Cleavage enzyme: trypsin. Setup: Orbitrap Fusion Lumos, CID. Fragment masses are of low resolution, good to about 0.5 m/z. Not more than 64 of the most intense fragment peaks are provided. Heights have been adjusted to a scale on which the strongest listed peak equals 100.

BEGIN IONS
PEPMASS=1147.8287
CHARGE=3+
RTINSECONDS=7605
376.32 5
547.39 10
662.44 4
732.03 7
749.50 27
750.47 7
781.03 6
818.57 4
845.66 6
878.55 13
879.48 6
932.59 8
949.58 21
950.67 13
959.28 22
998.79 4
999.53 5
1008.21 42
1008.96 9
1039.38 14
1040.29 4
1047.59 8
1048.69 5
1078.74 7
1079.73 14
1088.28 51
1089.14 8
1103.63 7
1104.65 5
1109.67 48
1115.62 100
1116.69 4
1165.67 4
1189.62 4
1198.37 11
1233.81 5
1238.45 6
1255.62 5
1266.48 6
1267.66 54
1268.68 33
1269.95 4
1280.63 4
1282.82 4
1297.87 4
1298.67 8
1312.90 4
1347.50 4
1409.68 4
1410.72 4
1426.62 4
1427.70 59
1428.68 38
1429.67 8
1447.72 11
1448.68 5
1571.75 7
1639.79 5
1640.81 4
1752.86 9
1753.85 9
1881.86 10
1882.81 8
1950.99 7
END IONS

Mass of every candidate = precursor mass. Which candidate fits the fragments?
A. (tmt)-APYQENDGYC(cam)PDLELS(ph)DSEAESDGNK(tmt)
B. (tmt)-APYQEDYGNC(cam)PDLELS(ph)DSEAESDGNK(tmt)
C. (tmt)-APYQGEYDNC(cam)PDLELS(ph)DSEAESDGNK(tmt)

Option A. b and y ions that find a matching peak: 27 for A, 22 for B and 20 for C.

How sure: 95%
Assignments: 1115.62 parent-H3PO4 3+; 1427.70 b10; 1267.66 b9; 1088.28 y17 2+; 1008.21 y16 2+; 1428.68 b10 13C; 1268.68 b9 13C; 749.50 y5; 959.28 y16-H3PO4 2+ or y15 2+; 949.58 y7; 1039.38 y17-H3PO4 2+; 878.55 y6; 950.67 y7 13C; 1447.72 y11; 1198.37 y19 2+ or b19-H3PO4 2+; 547.39 y3; 1881.86 b14; 1752.86 b13; 1753.85 b13 13C; 932.59 b6; 1882.81 b14 13C; 1047.59 b7; 750.47 y5 13C; 1078.74 y8; 732.03 y12-H3PO4 2+; 879.48 y6 13C; 845.66 y13 2+; 781.03 y12 2+; 1104.65 b8; 1048.69 b7 13C; 1255.62 y20 2+; 1233.81 b20-H3PO4 2+; 376.32 y1; 1448.68 y11 13C; 1639.79 b12; 1165.67 y9; 1280.63 y10; 1640.81 b12 13C; 1312.90 y21 2+; 662.44 y4; 1282.82 b20 2+; 818.57 b5; 1410.72 b10-NH3; 1409.68 b10-H2O